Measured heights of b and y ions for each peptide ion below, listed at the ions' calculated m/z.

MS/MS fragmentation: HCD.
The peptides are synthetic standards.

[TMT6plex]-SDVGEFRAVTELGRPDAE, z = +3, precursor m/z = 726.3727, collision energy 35
- 148.060 | 9 y1
- 219.098 | 7 y2
- 317.202 | 10 b1
- 334.124 | 1 y3
- 431.177 | 32 y4
- 432.229 | 71 b2
- 510.769 | 34 b7 2+
- 531.298 | 16 b3
- 546.288 | 7 b8 2+
- 587.278 | 3 y5
- 588.319 | 21 b4
- 595.822 | 10 b9 2+
- 644.300 | 13 y6
- 646.346 | 7 b10 2+
- 657.344 | 6 y12 2+
- 710.867 | 47 b11 2+
- 717.362 | 94 b5
- 730.878 | 100 y13 2+
- 757.384 | 25 y7
- 767.409 | 13 b12 2+
- 795.920 | 18 b13 2+
- 823.910 | 4 y15 2+
- 864.430 | 7 b6
- 873.444 | 41 y16 2+
- 886.427 | 9 y8
- 930.958 | 4 y17 2+
- 987.474 | 21 y9
- 1086.543 | 7 y10
- 1157.580 | 12 y11

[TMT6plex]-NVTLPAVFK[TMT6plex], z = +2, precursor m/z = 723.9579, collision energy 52
- 344.213 | 100 b1
- 376.276 | 16 y1
- 443.282 | 37 b2
- 523.344 | 10 y2
- 544.329 | 24 b3
- 622.413 | 3 y3
- 657.413 | 5 b4
- 693.450 | 1 y4
- 790.502 | 3 y5

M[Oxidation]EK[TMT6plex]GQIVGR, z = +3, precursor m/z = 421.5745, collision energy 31
- 175.119 | 31 y1
- 222.650 | 2 y4 2+
- 232.140 | 27 y2
- 277.085 | 13 b2
- 317.675 | 33 b3 2+
- 331.209 | 73 y3
- 410.215 | 8 b5 2+
- 444.293 | 75 y4
- 493.819 | 100 y7 2+
- 558.340 | 27 y8 2+
- 572.352 | 15 y5
- 629.373 | 59 y6
- 634.343 | 2 b3
- 819.423 | 2 b5

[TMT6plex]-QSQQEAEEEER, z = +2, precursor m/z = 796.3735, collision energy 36
- 175.119 | 83 y1
- 304.162 | 100 y2
- 433.204 | 33 y3
- 445.261 | 46 b2
- 562.247 | 39 y4
- 573.319 | 31 b3
- 701.378 | 28 b4
- 762.326 | 48 y6
- 830.421 | 51 b5
- 891.369 | 22 y7
- 901.458 | 30 b6
- 1030.500 | 51 b7
- 1147.486 | 24 y9
- 1159.543 | 55 b8
- 1288.585 | 44 b9
- 1417.628 | 33 b10

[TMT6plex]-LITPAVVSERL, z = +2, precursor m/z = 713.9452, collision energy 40
- 132.102 | 1 y1
- 288.203 | 26 y2
- 343.254 | 100 b1
- 417.246 | 4 y3
- 456.338 | 48 b2
- 504.278 | 5 y4
- 557.386 | 43 b3
- 603.346 | 5 y5
- 648.398 | 7 b10 2+
- 702.414 | 4 y6
- 725.476 | 44 b5
- 773.452 | 3 y7
- 824.544 | 27 b6
- 870.504 | 31 y8
- 923.613 | 7 b7
- 971.552 | 32 y9
- 1010.645 | 3 b8
- 1084.636 | 28 y10
- 1139.687 | 3 b9

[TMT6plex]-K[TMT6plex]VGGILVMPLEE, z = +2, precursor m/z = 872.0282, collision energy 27
- 277.103 | 7 y2
- 390.187 | 3 y3
- 487.240 | 78 y4
- 513.857 | 18 b6 2+
- 563.392 | 58 b7 2+
- 587.428 | 3 b1
- 618.280 | 25 y5
- 628.912 | 100 b8 2+
- 677.438 | 5 b9 2+
- 686.497 | 3 b2
- 717.349 | 1 y6
- 733.980 | 22 b10 2+
- 743.518 | 1 b3
- 798.502 | 32 b11 2+
- 800.539 | 1 b4
- 913.624 | 6 b5
- 1026.708 | 8 b6
- 1125.776 | 24 b7
- 1256.817 | 39 b8

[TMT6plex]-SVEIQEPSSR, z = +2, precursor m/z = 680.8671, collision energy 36
- 175.119 | 25 y1
- 262.151 | 6 y2
- 317.202 | 26 b1
- 349.183 | 1 y3
- 416.271 | 17 b2
- 446.236 | 100 y4
- 545.313 | 73 b3
- 575.278 | 8 y5
- 658.397 | 41 b4
- 703.337 | 11 y6
- 786.456 | 44 b5
- 816.421 | 26 y7
- 915.498 | 55 b6
- 945.464 | 17 y8
- 1012.551 | 1 b7
- 1044.532 | 15 y9
- 1099.583 | 3 b8
- 1186.615 | 10 b9